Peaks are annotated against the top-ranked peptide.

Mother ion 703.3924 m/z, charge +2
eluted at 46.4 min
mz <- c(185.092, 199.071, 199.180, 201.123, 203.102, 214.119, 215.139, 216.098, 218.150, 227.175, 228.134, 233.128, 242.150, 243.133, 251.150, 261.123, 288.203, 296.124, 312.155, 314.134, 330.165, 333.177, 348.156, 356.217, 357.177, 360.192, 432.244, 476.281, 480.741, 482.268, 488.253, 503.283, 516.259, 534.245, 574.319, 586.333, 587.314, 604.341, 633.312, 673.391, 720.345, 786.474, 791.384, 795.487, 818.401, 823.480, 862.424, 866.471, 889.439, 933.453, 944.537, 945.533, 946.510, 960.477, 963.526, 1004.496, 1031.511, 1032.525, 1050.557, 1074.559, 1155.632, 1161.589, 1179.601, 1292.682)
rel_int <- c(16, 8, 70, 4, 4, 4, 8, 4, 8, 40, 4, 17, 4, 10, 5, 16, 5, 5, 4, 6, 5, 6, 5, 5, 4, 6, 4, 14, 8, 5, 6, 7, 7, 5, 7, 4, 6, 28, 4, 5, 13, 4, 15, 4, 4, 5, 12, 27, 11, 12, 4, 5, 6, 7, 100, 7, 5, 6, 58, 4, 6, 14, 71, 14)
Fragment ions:
185.092  int(SP)
199.180  a2
215.139  int(TL)
216.098  int(QS)
227.175  b2
228.134  int(VQ)
233.128  int(PY-CO)
243.133  int(LE)
261.123  int(PY)
288.203  y2
296.124  int(ESP-H2O)
312.155  int(LES-H2O)
314.134  int(ESP)
330.165  int(LES)
348.156  int(SPY)
356.217  b3
360.192  int(PYV)
476.281  y4
482.268  y8++
488.253  int(PYVQ)
586.333  y5-H2O
587.314  y5-NH3
604.341  y5
866.471  y7
963.526  y8
1050.557  y9
1161.589  y10-H2O
1179.601  y10
1292.682  y11
Possible peptides:
  ILESPYVQSTLR	very high
Molecular formula: C63H104N16O20
Theoretical neutral mass: 1404.7613 Da
Share of listed intensity explained: 72%
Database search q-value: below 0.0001
From protein: non-specific serine/threonine protein kinase (LMXM_08_29_2570, E9ALG7)
Residues: 272-283
Taxon: Leishmania mexicana
Neutral mass: 1404.770 Da
Residues whose order the peaks leave open: Y6-V7, S9-T10, L11-R12
Likely co-fragmented peptide: TTEESALVAAVDAK (2+), giving b2 203.102, y2 218.150, y3 333.177, y4 432.244, y5 503.283, y6 574.319, y7 673.391, y8 786.474, y10 944.537

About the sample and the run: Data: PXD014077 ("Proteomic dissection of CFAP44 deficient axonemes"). Origin (species): Leishmania mexicana MHOM/GT/2001/U1103. Experimental condition: strain: MHOM/GT/2001/U1103 Cas9 T7; material: flagellar skeletons (axonemes) of promastigotes; genotype: parental (Cas9 T7); extract: detergent- and salt-insoluble flagellar skeleton fraction. Digestion was done with trypsin. Mass spectrometer: Q Exactive. Fragmentation method: HCD.